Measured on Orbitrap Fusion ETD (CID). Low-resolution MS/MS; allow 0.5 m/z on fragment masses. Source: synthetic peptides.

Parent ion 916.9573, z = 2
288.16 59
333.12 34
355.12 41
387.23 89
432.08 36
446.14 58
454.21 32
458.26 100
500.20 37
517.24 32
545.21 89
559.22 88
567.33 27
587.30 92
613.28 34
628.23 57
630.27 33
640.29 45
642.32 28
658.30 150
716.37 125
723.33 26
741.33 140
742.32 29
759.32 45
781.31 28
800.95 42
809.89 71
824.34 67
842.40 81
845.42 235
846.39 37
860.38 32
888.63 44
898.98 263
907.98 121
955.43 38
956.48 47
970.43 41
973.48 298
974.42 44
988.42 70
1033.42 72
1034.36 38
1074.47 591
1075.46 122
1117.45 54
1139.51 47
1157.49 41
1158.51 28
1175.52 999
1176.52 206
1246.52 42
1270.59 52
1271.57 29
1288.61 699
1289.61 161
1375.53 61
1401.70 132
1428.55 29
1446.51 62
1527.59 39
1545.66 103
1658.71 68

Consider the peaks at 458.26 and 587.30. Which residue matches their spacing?
The residue mass of glutamate (E) is 129.04, which matches the gap of 129.04.

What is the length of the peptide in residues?
It has 16 residues.

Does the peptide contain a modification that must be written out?
Yes; carbamidomethylation on C4.

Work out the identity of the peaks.
288.16 [y2], 387.23 [y3], 458.26 [y4], 587.30 [y5], 716.37 [y6], 845.42 [y7], 973.48 [y8], 1074.47 [y9], 1175.52 [y10], 1288.61 [y11], 1401.70 [y12], 781.31 [y13(2+)], 809.89 [y14(2+)], 432.08 [b4], 545.21 [b5], 658.30 [b6], 759.32 [b7], 860.38 [b8], 988.42 [b9], 1117.45 [b10], 1246.52 [b11], 1375.53 [b12], 1446.51 [b13], 1545.66 [b14], 1658.71 [b15], 955.43 [y8-H2O], 956.48 [y8-NH3], 1157.49 [y10-H2O], 1270.59 [y11-H2O], 640.29 [b6-H2O], 741.33 [b7-H2O], 842.40 [b8-H2O], 970.43 [b9-H2O], 1428.55 [b13-H2O], 1527.59 [b14-H2O], 517.24 [a5], 630.27 [a6], 907.98 [prec-H2O(2+)], 846.39 [y7 M+1], 974.42 [y8 M+1], 1075.46 [y9 M+1], 1176.52 [y10 M+1], 1289.61 [y11 M+1]

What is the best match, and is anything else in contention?
VDGC(+57.02)ILTTQEEEAVIR
ID confidence: 99%
Also possible: n/a

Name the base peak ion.
m/z 1175.52 = y10; the last 10 residues (TTQEEEAVIR), charge 1+.

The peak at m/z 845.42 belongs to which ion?
The ion at m/z 845.42 is y7, corresponding to the last 7 residues (EEEAVIR), charge 1+.

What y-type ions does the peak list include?
y2, y3, y4, y5, y6, y7, y8, y9, y10, y11, y12, y13 and y14.

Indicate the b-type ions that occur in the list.
b4, b5, b6, b7, b8, b9, b10, b11, b12, b13, b14 and b15.